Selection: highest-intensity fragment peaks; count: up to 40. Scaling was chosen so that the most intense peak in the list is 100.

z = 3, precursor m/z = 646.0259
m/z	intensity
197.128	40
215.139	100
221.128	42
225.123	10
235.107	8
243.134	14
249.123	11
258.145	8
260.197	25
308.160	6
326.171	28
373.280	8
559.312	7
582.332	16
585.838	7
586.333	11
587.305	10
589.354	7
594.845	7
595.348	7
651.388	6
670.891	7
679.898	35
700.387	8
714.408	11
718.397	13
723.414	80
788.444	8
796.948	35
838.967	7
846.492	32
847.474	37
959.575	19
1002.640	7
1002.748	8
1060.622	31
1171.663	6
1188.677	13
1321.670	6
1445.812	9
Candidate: EITFSGLQTIKESELLK
Assignment confidence: very high
Calculated monoisotopic mass: 1935.0565 Da | Share of listed intensity explained: 85% | Cleavages seen: 13 of 16 | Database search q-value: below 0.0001 | From protein: Outer membrane protein assembly factor BamA (CT0266, Q8KFQ6) | Organism: Chlorobaculum tepidum
Assignments: {"260.197": "y2 +LK", "373.280": "y3 +L", "589.354": "y5 +SE", "718.397": "y6 +E", "846.492": "y7 +K", "959.575": "y8 +I", "1060.622": "y9 +T", "1188.677": "y10 +Q", "594.845": "y10++", "651.388": "y11++ +L", "679.898": "y12++ +G", "1445.812": "y13 +S", "723.414": "y13++", "796.948": "y14++ +F", "847.474": "y15++ +T", "243.134": "b2 +EI", "700.387": "y6-H2O", "1171.663": "y10-NH3", "585.838": "y10-H2O++", "586.333": "y10-NH3++", "670.891": "y12-H2O++", "714.408": "y13-H2O++", "225.123": "b2-H2O", "326.171": "b3-H2O", "215.139": "a2", "221.128": "int(TF-CO)", "235.107": "int(FS)", "249.123": "int(TF)", "258.145": "int(KE)", "595.348": "y10++ 13C"}

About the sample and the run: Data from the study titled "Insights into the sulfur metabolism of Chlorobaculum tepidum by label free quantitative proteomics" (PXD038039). Organism: Chlorobaculum tepidum TLS. Recorded for this sample: material: whole cell lysate; time: 40 hours post incubation. Cleaved with trypsin. Fragmentation: HCD.